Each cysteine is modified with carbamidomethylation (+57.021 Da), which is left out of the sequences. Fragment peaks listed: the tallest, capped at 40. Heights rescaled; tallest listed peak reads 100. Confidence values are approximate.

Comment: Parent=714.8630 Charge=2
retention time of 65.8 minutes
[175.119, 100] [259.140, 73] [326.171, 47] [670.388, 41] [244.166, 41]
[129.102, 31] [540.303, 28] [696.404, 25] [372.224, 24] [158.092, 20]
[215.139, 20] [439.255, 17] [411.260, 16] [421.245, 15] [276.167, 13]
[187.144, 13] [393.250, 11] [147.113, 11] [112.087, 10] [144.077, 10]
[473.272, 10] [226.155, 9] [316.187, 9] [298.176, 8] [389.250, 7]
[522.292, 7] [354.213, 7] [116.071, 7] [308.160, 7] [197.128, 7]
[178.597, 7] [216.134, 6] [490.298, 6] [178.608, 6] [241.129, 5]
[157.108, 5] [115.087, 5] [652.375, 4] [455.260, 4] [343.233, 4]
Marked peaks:
147.113 y(1) +K
244.166 y(2) +P
343.233 y(3) +V
276.167 b(2) +KF
129.102 y(1)-18
226.155 y(2)-18
259.140 b(2)-17
308.160 internal EVP-18
326.171 internal EVP
Sequence: KFNYSSVMEVPK, probability 0.90
Modifications: none; Precursor error: -0.3 ppm; Share of listed intensity explained: 34%; Cleavages seen: 4 of 11; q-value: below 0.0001; Protein match: Large ribosomal subunit protein uL5 (rplE, Q99S33); Species: Staphylococcus aureus; Order taken from the database: K1-F2, N3-E9

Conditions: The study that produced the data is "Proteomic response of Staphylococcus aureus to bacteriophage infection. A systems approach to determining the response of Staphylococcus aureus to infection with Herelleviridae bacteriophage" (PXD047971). The sample was prepared from Staphylococcus aureus. The sample: strain: SA191REV (sequence type 239); material: cells; medium: LB. The protease used was trypsin. The data come from Q Exactive HF.